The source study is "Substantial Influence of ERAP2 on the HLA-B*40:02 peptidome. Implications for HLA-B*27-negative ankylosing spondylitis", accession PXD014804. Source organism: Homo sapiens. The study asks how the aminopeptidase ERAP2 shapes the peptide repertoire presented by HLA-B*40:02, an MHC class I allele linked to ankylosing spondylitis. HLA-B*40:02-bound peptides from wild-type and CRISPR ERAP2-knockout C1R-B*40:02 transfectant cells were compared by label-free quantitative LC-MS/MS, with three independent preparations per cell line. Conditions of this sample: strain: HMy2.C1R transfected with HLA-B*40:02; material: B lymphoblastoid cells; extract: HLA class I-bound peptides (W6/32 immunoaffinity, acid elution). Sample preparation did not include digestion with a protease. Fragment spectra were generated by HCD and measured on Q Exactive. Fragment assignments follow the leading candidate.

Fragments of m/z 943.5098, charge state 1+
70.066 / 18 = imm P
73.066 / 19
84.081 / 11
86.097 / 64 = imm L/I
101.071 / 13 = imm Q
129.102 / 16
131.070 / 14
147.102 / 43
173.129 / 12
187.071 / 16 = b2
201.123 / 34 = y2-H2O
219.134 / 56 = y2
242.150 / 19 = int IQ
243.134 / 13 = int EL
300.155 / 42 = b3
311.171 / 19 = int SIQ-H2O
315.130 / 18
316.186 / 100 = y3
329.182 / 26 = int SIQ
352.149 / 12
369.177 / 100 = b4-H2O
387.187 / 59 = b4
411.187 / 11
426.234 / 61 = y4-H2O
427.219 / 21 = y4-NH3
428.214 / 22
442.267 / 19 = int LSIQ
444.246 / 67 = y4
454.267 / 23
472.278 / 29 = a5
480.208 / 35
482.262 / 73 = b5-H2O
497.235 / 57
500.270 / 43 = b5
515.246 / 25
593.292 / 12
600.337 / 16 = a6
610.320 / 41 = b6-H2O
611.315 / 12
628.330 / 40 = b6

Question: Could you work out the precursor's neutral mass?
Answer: 942.503 Da, obtained as 1 × (m/z − 1.00728).

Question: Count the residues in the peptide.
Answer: Its length is 9 residues.

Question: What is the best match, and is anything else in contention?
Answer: GELSIQPSL
Conf.: very high